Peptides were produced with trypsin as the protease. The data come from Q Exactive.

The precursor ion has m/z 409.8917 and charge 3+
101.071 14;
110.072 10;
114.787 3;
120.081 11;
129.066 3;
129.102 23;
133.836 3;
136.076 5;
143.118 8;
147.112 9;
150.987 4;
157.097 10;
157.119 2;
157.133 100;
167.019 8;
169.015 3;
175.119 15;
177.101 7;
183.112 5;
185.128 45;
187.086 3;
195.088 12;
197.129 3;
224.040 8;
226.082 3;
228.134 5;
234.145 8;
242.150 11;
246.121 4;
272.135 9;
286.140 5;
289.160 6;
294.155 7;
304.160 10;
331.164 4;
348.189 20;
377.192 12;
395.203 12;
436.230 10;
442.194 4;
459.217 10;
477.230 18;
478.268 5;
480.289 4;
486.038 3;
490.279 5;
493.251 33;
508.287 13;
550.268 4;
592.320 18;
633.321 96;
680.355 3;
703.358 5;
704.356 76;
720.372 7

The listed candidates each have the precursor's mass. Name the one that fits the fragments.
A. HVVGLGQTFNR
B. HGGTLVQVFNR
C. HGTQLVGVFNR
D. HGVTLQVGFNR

Choice D (HGVTLQVGFNR). b and y ions matched: 3 for A, 4 for B, 5 for C and 10 for D.

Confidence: secure
Peak annotations: 101.071 = Imm-Q, 110.072 = Imm-H, 120.081 = Imm-F, 175.119 = y1, 195.088 = b2, 272.135 = y2-NH3, 289.160 = y2, 294.155 = b3, 377.192 = b4-H2O, 395.203 = b4, 436.230 = y3, 480.289 = a5, 490.279 = b5-H2O, 493.251 = y4, 508.287 = b5, 592.320 = y5, 703.358 = y6-NH3, 720.372 = y6